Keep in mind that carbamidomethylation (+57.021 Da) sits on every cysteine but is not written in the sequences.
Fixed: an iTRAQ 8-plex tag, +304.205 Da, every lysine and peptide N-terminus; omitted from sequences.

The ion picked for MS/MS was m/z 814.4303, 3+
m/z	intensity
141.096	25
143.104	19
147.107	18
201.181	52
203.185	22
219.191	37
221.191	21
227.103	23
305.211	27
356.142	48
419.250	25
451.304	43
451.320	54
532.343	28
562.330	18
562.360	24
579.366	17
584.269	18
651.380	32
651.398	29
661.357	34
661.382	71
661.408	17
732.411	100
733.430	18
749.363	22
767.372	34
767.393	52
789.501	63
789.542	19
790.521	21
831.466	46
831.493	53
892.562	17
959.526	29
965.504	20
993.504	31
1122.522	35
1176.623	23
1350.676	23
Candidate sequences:
#1 NLEAVQTDFSNEPLQK (probable, 90%)
Modified residues: only the fixed ones
Molecular formula: C93[13C]14H173N27[15N]2O35
Precursor mass error: -15.1 ppm
From protein: Guanine nucleotide-exchange factor SEC12 (Preb, Q9WUQ2)
Position in protein: 143-158
Species: Mus musculus
Neutral mass: 2440.269 Da
Stretches of unproven order: T7-E12, P13-L14
Fragment assignments: 305.21 (cleaved tag), 419.25 (b_1+), 451.32 (y_1+), 532.34 (b_2+), 562.36 (y_2-NH3+), 579.37 (y_2+), 661.38 (b_3+), 732.41 (b_4+), 789.50 (y_4+), 831.49 (b_5+), 959.53 (b_6+)

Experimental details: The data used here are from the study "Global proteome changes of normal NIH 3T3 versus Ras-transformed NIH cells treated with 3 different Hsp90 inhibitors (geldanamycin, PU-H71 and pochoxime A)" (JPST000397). The sample originates from Mus musculus. Sample conditions: material: cultured fibroblast cells; time: 24 h treatment; medium: DMEM with 10% fetal bovine serum; mixed in run: normal NIH-3T3 and Ras-transformed NIH-3T3 cells treated with vehicle (DMSO), geldanamycin, PU-H71 or pochoxime A. Digestion: trypsin. The experiment used TripleTOF 5600 as its mass spectrometer.